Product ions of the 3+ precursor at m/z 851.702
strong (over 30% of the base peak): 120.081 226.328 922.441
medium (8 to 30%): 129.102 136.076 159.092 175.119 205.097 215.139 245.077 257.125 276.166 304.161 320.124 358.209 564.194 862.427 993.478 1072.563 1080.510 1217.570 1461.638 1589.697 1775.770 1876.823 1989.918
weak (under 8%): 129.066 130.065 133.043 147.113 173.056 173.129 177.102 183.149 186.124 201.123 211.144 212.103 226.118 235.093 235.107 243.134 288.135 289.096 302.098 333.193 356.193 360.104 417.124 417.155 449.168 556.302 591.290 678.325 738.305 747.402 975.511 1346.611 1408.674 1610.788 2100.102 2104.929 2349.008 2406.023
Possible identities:
  FGDEDITWQDEHSAPFSWETR (prob. 0.99)
Formula: C114H153N29O39; Intensity explained: 61%; Backbone bonds with an ion: 18 of 20; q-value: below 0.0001; Source protein: Similar to human chromosome 1 open reading frame 198 (C19h1orf198, D3ZY47); Measured neutral mass: 2552.084 Da; Order taken from the database: P15-F16, W18-E19
Assignments: 120.081 is imm(F); 159.092 is imm(W); 173.056 is internal GD; 175.119 is y1; 177.102 is a2; 205.097 is b2; 215.139 is internal IT; 235.107 is internal FS; 245.077 is internal DE; 276.166 is y2; 288.135 is internal TW; 302.098 is internal GDE; 320.124 is b3; 360.104 is internal DED; 417.124 is internal GDED; 449.168 is b4; 564.194 is b5; 591.290 is y4; 678.325 is y5; 922.441 is y7; 993.478 is y8; 1080.510 is y9; 1217.570 is y10; 1346.611 is y11; 1461.638 is y12; 1589.697 is y13; 1775.770 is y14; 1876.823 is y15; 1989.918 is y16; 2104.929 is y17; 2349.008 is y19; 2406.023 is y20

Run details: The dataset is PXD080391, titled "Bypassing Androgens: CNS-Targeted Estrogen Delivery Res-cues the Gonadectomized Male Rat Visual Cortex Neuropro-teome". Origin (species): Rattus norvegicus. Sample conditions: strain: Brown Norway; material: visual cortex; treatment: orchiectomy. For digestion, trypsin was used. Spectra were acquired on Orbitrap Exploris 480.